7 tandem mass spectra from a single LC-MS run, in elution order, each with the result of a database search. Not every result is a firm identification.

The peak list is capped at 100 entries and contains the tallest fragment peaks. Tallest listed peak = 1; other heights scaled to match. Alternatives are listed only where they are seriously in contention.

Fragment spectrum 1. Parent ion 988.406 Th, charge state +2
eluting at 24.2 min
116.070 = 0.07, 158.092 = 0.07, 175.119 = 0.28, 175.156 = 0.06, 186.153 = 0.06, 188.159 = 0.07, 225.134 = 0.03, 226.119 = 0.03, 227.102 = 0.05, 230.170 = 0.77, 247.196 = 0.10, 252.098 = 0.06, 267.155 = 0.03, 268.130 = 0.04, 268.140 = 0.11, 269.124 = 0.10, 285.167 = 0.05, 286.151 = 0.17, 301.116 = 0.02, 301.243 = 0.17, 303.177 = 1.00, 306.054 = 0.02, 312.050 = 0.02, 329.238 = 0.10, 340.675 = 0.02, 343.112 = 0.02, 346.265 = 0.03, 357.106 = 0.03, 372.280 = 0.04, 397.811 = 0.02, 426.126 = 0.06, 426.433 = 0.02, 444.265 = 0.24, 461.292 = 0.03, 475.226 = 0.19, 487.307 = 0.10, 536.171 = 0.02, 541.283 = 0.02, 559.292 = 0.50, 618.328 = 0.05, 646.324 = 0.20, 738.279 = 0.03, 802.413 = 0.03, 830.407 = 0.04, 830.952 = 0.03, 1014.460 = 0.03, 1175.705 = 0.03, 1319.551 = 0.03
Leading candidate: [TMT6plex]-VDDSPSTS[Phospho]GGSSDGDQR (prob. 35%); [TMT6plex]-VDDSPSTSGGS[Phospho]SDGDQR (prob. 25%); [TMT6plex]-VDDSPSTSGGSS[Phospho]DGDQR (prob. 20%); [TMT6plex]-VDDSPST[Phospho]SGGSSDGDQR (prob. 15%)
Observed mass: 1974.797 Da
Ions assigned, assuming the first:
- 175.119: y1
- 303.177: y2
- 475.226: y4
- 329.238: b1
- 444.265: b2
- 559.292: b3
- 646.324: b4
- 830.407: b6
- 158.092: y1-NH3
- 285.167: y2-H2O
- 286.151: y2-NH3
- 1319.551: y14-H3PO4
- 541.283: b3-H2O
- 301.243: a1
- 618.328: a4
- 802.413: a6
- 301.116: internal GDQ
- 230.170: cleaved tag

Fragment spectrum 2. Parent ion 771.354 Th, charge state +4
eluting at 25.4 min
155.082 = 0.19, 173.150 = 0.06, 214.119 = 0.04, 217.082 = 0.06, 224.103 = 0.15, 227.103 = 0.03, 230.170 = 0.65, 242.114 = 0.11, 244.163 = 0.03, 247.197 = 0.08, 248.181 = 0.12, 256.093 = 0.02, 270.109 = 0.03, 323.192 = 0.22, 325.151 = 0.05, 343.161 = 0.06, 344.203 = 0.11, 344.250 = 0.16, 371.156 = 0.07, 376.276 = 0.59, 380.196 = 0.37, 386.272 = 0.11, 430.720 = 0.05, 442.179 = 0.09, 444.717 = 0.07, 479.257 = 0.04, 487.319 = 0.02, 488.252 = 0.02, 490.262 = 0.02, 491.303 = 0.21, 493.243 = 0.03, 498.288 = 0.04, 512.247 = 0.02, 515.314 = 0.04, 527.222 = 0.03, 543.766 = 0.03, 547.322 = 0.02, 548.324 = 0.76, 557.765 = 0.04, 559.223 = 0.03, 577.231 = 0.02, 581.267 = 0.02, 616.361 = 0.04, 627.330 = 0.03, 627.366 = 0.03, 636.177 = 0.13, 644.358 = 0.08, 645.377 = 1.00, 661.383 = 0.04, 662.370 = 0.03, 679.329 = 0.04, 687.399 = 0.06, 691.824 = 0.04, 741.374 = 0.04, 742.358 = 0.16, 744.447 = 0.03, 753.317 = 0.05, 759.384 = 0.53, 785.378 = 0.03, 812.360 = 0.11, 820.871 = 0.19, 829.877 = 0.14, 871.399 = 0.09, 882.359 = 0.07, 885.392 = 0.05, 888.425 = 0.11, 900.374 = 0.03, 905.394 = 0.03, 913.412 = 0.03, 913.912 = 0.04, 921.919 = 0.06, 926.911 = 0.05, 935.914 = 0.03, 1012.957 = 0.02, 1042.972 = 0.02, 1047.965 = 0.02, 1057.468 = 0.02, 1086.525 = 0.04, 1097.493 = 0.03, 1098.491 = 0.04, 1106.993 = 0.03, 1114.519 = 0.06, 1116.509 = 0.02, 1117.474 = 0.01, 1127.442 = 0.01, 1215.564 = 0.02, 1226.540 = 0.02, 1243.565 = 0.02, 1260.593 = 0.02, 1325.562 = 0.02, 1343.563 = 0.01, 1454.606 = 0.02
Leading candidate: [TMT6plex]-REEDEPEERS[Phospho]GDETPGSEVPGDK[TMT6plex] (prob. 75%); [TMT6plex]-REEDEPEERSGDET[Phospho]PGSEVPGDK[TMT6plex] (prob. 25%)
Observed mass: 3081.387 Da
Ions assigned, assuming the first:
- 376.276: y1
- 491.303: y2
- 548.324: y3
- 645.377: y4
- 323.192: y4 2+
- 744.447: y5
- 386.272: b1
- 515.314: b2
- 644.358: b3
- 759.384: b4
- 380.196: b4 2+
- 888.425: b5
- 444.717: b5 2+
- 493.243: b6 2+
- 1114.519: b7
- 557.765: b7 2+
- 1243.565: b8
- 627.366: y4-H2O
- 498.288: b2-NH3
- 627.330: b3-NH3
- 741.374: b4-H2O
- 742.358: b4-NH3
- 871.399: b5-NH3
- 1097.493: b7-NH3
- 1226.540: b8-NH3
- 691.824: b9-NH3 2+
- 820.871: b12-H3PO4 2+
- 885.392: b13-H3PO4 2+
- 935.914: b14-H3PO4 2+
- 1012.957: b16-H3PO4 2+
- 487.319: a2
- 616.361: a3
- 1086.525: a7
- 1215.564: a8
- 155.082: internal PG
- 217.082: internal SE
- 224.103: internal PGS-H2O
- 227.103: internal EP
- 242.114: internal PGS
- 270.109: internal PGD
- 343.161: internal TPGS
- 371.156: internal PGSE
- 512.247: internal PEER
- 230.170: cleaved tag

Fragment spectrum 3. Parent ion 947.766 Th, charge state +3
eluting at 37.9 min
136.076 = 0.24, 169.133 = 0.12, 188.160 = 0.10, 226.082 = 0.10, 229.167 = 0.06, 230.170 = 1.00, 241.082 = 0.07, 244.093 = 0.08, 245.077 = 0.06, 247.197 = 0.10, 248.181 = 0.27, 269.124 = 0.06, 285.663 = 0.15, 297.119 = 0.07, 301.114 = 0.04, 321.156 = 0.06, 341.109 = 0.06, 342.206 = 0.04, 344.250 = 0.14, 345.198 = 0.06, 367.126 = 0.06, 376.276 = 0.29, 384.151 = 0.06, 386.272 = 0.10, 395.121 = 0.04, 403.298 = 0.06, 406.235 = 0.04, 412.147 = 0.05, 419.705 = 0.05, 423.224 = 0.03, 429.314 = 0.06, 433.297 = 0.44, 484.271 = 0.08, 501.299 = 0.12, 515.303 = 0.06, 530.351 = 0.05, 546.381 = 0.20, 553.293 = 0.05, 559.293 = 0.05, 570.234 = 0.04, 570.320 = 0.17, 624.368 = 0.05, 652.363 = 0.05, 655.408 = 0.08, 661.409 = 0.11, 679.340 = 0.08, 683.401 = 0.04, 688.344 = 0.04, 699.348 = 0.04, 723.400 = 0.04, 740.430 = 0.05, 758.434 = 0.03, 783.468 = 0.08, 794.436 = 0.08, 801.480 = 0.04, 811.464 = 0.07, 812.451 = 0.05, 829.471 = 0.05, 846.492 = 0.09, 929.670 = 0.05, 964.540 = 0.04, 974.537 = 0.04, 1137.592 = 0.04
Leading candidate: [TMT6plex]-RDS[Phospho]LGAY[Phospho]ASQDANEQGQDLGK[TMT6plex] (prob. 65%); [TMT6plex]-RDS[Phospho]LGAYAS[Phospho]QDANEQGQDLGK[TMT6plex] (prob. 35%)
Observed mass: 2840.276 Da
Ions assigned, assuming the first:
- 376.276: y1
- 433.297: y2
- 546.381: y3
- 661.409: y4
- 846.492: y6
- 386.272: b1
- 501.299: b2
- 419.705: b5 2+
- 484.271: b2-NH3
- 570.320: b3-H3PO4
- 285.663: b3-H3PO4 2+
- 683.401: b4-H3PO4
- 342.206: b4-H3PO4 2+
- 740.430: b5-H3PO4
- 811.464: b6-H3PO4
- 406.235: b6-H3PO4 2+
- 301.114: internal DAN
- 136.076: Y immonium
- 230.170: cleaved tag

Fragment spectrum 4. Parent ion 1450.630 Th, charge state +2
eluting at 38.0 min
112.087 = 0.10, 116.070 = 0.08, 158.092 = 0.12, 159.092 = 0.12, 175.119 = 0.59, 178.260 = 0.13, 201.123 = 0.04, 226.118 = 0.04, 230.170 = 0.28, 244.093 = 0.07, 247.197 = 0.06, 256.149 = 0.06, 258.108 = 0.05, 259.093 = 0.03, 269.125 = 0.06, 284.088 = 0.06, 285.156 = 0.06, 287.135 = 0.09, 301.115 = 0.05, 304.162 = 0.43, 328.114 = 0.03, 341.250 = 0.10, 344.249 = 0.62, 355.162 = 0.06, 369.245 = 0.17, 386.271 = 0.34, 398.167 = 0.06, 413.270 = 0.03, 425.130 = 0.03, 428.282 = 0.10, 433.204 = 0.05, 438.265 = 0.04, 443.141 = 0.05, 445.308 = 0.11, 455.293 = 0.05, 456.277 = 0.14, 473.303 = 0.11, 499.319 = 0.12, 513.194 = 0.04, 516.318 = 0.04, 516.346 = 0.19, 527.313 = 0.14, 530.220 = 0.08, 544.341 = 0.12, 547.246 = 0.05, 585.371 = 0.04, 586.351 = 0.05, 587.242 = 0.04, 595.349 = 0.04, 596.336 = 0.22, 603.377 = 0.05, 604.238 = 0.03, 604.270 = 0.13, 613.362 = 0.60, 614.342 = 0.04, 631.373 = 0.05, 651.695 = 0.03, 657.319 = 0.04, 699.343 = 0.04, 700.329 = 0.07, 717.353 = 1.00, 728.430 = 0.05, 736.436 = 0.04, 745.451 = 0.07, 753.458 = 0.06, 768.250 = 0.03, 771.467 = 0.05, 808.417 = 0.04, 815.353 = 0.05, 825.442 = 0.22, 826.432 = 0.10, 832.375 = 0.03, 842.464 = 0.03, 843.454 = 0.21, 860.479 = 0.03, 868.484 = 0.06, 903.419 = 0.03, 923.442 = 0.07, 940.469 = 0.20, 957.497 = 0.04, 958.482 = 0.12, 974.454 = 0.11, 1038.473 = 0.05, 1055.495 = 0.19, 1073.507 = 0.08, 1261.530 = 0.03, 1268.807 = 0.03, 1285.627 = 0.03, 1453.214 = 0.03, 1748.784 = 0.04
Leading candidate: [TMT6plex]-RSASPDDDLGSS[Phospho]NWEAADLGNEER (prob. 50%); [TMT6plex]-RSASPDDDLGS[Phospho]SNWEAADLGNEER (prob. 45%)
Observed mass: 2899.245 Da
Ions assigned, assuming the first:
- 175.119: y1
- 304.162: y2
- 433.204: y3
- 547.246: y4
- 604.270: y5
- 717.353: y6
- 832.375: y7
- 903.419: y8
- 974.454: y9
- 386.271: b1
- 473.303: b2
- 544.341: b3
- 631.373: b4
- 728.430: b5
- 843.454: b6
- 958.482: b7
- 1073.507: b8
- 158.092: y1-NH3
- 287.135: y2-NH3
- 530.220: y4-NH3
- 587.242: y5-NH3
- 699.343: y6-H2O
- 700.329: y6-NH3
- 815.353: y7-NH3
- 455.293: b2-H2O
- 456.277: b2-NH3
- 527.313: b3-NH3
- 613.362: b4-H2O
- 614.342: b4-NH3
- 825.442: b6-H2O
- 826.432: b6-NH3
- 940.469: b7-H2O
- 1055.495: b8-H2O
- 445.308: a2
- 516.346: a3
- 603.377: a4
- 244.093: internal NE
- 258.108: internal AAD
- 259.093: internal EE
- 285.156: internal LGN
- 301.115: internal GNE
- 328.114: internal PDD
- 443.141: internal PDDD
- 112.087: R-NH3 immonium
- 159.092: W immonium
- 230.170: cleaved tag

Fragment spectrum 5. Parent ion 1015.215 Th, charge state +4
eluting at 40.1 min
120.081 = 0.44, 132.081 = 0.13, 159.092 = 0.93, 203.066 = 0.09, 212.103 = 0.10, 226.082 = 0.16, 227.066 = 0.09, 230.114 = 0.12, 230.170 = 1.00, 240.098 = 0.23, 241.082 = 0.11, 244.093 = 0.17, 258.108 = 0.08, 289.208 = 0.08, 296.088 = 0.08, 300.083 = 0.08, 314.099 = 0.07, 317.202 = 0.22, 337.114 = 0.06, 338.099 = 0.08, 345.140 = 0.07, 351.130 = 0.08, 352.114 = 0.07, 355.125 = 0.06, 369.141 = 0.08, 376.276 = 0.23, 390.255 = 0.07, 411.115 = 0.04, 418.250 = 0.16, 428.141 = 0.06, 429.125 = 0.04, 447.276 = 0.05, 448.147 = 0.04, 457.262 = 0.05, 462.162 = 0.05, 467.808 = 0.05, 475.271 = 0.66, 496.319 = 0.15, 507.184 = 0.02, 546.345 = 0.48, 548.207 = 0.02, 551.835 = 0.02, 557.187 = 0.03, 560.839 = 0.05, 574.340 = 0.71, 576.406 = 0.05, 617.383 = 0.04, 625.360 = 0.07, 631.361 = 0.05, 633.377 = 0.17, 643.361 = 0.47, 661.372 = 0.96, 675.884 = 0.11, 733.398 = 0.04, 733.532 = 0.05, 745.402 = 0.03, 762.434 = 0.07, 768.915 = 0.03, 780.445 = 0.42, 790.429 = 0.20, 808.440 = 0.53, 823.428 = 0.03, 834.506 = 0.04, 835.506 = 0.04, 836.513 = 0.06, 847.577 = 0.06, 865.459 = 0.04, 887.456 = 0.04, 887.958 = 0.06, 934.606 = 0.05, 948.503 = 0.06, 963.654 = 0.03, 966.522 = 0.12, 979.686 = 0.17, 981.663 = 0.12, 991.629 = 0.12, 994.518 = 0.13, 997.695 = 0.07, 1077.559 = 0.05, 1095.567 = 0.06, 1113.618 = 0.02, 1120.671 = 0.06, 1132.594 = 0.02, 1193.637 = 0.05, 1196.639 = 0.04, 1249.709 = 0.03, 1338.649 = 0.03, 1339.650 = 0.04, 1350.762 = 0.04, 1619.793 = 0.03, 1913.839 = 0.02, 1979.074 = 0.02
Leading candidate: [TMT6plex]-STGVSFWTQDS[Phospho]DENEQEQQSDTEEGSNK[TMT6plex]K[TMT6plex] (prob. 60%); [TMT6plex]-STGVSFWTQDSDENEQEQQS[Phospho]DTEEGSNK[TMT6plex]K[TMT6plex] (prob. 40%)
Observed mass: 4056.831 Da
Ions assigned, assuming the first:
- 376.276: y1
- 733.532: y2
- 847.577: y3
- 934.606: y4
- 467.808: y4 2+
- 991.629: y5
- 496.319: y5 2+
- 1120.671: y6
- 560.839: y6 2+
- 1249.709: y7
- 625.360: y7 2+
- 1350.762: y8
- 675.884: y8 2+
- 733.398: y9 2+
- 317.202: b1
- 418.250: b2
- 475.271: b3
- 574.340: b4
- 661.372: b5
- 808.440: b6
- 994.518: b7
- 1095.567: b8
- 1338.649: b10
- 551.835: y6-H2O 2+
- 457.262: b3-H2O
- 643.361: b5-H2O
- 790.429: b6-H2O
- 1077.559: b8-H2O
- 289.208: a1
- 390.255: a2
- 447.276: a3
- 546.345: a4
- 633.377: a5
- 780.445: a6
- 966.522: a7
- 203.066: internal SD
- 212.103: internal TQ-H2O
- 230.114: internal TQ
- 240.098: internal EQ-H2O
- 244.093: internal QD
- 258.108: internal EQ
- 345.140: internal TQD
- 120.081: F immonium
- 159.092: W immonium
- 230.170: cleaved tag
- 1339.650: b10 13C

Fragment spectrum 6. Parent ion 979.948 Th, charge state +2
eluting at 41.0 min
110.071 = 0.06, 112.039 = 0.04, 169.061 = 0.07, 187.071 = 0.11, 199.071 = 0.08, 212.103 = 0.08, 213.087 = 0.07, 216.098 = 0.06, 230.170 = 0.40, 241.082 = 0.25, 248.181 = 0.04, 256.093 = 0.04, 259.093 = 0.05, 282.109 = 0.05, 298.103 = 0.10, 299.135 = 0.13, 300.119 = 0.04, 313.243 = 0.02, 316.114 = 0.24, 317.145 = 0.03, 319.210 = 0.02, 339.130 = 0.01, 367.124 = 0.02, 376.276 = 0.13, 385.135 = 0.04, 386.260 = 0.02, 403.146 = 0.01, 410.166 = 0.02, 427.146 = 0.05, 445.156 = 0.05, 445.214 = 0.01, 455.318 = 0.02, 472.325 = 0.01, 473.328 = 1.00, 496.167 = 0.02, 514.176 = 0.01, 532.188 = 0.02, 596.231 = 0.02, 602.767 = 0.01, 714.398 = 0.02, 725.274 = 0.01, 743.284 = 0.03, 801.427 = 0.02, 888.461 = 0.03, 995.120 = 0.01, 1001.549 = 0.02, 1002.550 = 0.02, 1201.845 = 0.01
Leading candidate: [Acetyl]-SEGESQTVLSSGS[Phospho]DPK[TMT6plex] (prob. 70%); [Acetyl]-SEGESQTVLSS[Phospho]GSDPK[TMT6plex] (prob. 20%); [Acetyl]-SEGESQTVLS[Phospho]SGSDPK[TMT6plex] (prob. 5%)
Observed mass: 1957.881 Da
Ions assigned, assuming the first:
- 376.276: y1
- 473.328: y2
- 259.093: b2
- 316.114: b3
- 445.156: b4
- 532.188: b5
- 455.318: y2-H2O
- 714.398: y5-H3PO4
- 801.427: y6-H3PO4
- 888.461: y7-H3PO4
- 1001.549: y8-H3PO4
- 241.082: b2-H2O
- 298.103: b3-H2O
- 427.146: b4-H2O
- 514.176: b5-H2O
- 743.284: b7-H2O
- 169.061: internal EG-H2O
- 187.071: internal EG
- 213.087: internal DP
- 216.098: internal SQ
- 299.135: internal SQT-H2O
- 317.145: internal SQT
- 403.146: internal EGES
- 230.170: cleaved tag
- 1002.550: y8-H3PO4 13C

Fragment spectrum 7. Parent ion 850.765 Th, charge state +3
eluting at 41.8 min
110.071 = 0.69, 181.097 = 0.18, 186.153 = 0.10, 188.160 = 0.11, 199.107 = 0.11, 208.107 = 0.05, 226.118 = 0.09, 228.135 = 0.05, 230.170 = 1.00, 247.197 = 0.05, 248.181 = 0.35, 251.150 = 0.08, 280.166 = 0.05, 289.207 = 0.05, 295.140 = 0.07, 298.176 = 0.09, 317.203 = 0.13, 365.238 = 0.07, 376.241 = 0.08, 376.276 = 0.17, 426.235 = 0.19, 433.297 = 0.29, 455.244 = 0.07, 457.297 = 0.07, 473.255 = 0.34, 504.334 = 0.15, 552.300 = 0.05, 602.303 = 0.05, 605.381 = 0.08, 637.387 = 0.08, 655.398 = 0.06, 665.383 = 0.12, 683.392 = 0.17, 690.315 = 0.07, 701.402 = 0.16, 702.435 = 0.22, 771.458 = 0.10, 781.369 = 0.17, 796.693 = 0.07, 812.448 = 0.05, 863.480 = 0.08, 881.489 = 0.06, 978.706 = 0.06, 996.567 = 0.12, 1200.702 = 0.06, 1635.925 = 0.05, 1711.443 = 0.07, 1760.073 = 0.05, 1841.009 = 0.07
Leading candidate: [TMT6plex]-SSS[Phospho]PLPTVQLHPQS[Phospho]PTAGK[TMT6plex] (prob. 85%); [TMT6plex]-SS[Phospho]SPLPTVQLHPQS[Phospho]PTAGK[TMT6plex] (prob. 10%)
Share of listed intensity explained: 69%
Observed mass: 2549.273 Da
Order not shown by the fragments: S2-L5, P6-S14
Ions assigned, assuming the first:
- 376.276: y1
- 433.297: y2
- 504.334: y3
- 605.381: y4
- 702.435: y5
- 317.203: b1
- 781.369: b5
- 771.458: y6-H3PO4
- 996.567: y8-H3PO4
- 473.255: b3-H3PO4
- 683.392: b5-H3PO4
- 881.489: b7-H3PO4
- 289.207: a1
- 376.241: a2
- 181.097: internal PT-H2O
- 199.107: internal PT
- 226.118: internal PQ
- 228.135: internal VQ
- 251.150: internal LH
- 280.166: internal PTV-H2O
- 298.176: internal PTV
- 426.235: internal PTVQ
- 110.071: H immonium
- 230.170: cleaved tag

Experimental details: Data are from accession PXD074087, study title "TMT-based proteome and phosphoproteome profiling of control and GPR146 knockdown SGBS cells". Species sampled: Homo sapiens. The study asks how the orphan receptor GPR146 shapes protein abundance and phosphorylation signalling in human SGBS preadipocytes. Control and GPR146 knockdown cells (three replicates each) were multiplexed with TMT6plex and analysed as total proteome input and as TiO2-enriched phosphopeptides, each fractionated by high-pH reversed phase. Sample conditions: strain: SGBS; material: preadipocyte cells; extract: TiO2-enriched phosphopeptides; multiplexed conditions: control and GPR146 knockdown, 3 replicates each. Proteins were cut into peptides with trypsin. Run on Orbitrap Fusion Lumos, fragmented with HCD.